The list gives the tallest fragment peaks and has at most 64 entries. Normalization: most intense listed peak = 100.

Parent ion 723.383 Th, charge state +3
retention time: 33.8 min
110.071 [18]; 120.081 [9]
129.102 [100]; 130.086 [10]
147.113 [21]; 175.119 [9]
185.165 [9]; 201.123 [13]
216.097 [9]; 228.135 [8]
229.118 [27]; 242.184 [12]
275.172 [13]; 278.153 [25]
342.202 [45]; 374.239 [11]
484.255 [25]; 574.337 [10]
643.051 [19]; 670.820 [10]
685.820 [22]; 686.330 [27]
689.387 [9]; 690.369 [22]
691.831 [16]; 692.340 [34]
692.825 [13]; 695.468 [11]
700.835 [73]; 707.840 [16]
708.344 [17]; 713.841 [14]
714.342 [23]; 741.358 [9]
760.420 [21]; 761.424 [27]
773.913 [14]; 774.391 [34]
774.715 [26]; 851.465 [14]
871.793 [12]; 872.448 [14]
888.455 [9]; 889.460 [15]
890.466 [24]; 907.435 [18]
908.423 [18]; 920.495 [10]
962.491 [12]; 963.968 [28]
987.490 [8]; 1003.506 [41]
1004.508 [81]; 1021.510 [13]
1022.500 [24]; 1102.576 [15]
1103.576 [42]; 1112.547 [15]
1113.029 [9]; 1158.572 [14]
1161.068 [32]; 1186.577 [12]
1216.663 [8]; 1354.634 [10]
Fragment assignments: y1 (175.119) | y5 (692.340) | y7 (908.423) | y8 (1021.510) | y9 (1158.572) | y11(2+) (741.358) | y14(2+) (907.435) | y15(2+) (963.968) | b2 (242.184) | y8-18 (1003.506) | immonium H (110.071) | immonium F (120.081)
What it could be:
1. LKINAFHWHLTDYPAWR (70%)
2. LKLNAFHWHLTDYPAWR (20%)
Precursor neutral mass: 2167.127 Da

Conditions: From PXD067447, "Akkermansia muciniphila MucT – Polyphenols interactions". The biological source of the sample is Akkermansia muciniphila ATCC BAA-835. Conditions of this sample: strain: MucT (ATCC BAA-835); material: cells; medium: basal medium; treatment: vehicle control; time: 21 h. Digest: trypsin. Acquisition details: instrument Orbitrap Exploris 480, fragmentation HCD.